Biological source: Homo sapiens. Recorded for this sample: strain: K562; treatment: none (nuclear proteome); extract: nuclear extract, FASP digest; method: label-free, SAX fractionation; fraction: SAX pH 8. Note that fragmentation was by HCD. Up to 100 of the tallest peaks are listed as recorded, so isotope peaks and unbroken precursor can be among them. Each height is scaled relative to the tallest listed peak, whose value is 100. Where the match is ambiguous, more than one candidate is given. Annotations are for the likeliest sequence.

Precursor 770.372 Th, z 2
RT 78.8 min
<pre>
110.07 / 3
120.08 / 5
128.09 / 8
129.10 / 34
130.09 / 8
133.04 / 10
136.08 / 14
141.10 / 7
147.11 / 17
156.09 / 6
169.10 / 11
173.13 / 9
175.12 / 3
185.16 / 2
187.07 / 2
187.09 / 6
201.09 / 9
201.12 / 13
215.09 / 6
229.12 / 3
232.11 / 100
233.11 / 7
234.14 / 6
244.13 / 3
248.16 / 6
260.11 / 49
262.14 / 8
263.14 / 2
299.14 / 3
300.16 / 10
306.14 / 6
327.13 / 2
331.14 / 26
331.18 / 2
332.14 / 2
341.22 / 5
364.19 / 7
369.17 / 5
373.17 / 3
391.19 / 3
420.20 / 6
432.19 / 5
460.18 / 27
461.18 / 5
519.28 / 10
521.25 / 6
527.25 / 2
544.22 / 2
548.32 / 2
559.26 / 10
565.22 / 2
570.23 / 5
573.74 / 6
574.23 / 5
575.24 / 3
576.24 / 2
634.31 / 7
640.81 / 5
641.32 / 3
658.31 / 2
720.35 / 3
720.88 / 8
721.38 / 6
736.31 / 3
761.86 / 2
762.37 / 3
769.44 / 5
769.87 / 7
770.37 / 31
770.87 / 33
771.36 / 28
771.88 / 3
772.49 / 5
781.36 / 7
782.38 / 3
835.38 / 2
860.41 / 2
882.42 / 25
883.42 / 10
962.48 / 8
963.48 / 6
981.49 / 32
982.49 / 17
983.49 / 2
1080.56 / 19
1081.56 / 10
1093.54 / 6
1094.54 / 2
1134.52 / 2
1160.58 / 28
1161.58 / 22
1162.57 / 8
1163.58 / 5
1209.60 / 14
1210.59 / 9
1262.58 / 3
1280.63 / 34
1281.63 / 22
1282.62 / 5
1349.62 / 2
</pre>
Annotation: y1 (147.11) | y2 (262.14) | y3 (391.19) | y4 (519.28) | y5 (634.31) | y6 (781.36) | y7 (882.42) | y8 (981.49) | y9 (1080.56) | y10 (1209.60) | y11 (1280.63) | y11^2+ (640.81) | b2 (260.11) | b3 (331.14) | b4 (460.18) | b5 (559.26) | b6 (658.31) | y1-H2O (129.10) | y1-NH3 (130.09) | y2-H2O (244.13) | y3-H2O (373.17) | a1 (133.04) | a2 (232.11) | a4 (432.19) | p-NH3^2+ (761.86) | p^2+ (770.37) | internal-VT-CO (173.13) | internal-AE (201.09) | internal-VT (201.12) | internal-EV (229.12) | internal-VAE (300.16) | imm F (120.08) | a2 13C (233.11) | b3 13C (332.14) | y11^2+ 13C (641.32) | p-NH3^2+ 13C (762.37) | p^2+ 13C (770.87) | y7 13C (883.42) | y8 13C (982.49) | y8 13C2 (983.49) | y9 13C (1081.56) | y11 13C (1281.63)
Proposed peptide: C(cam)VAEVVTFDKEDK
Posterior probability: 0.99
Modified residues: carbamidomethylation on C1 | Monoisotopic mass: 1538.7287 Da | Intensity explained: 66% | Backbone bonds with an ion: 11 of 12 | Protein match: Histone-lysine N-methyltransferase 2D (KMT2D, O14686) | Organism: Homo sapiens | Observed mass: 1538.729 Da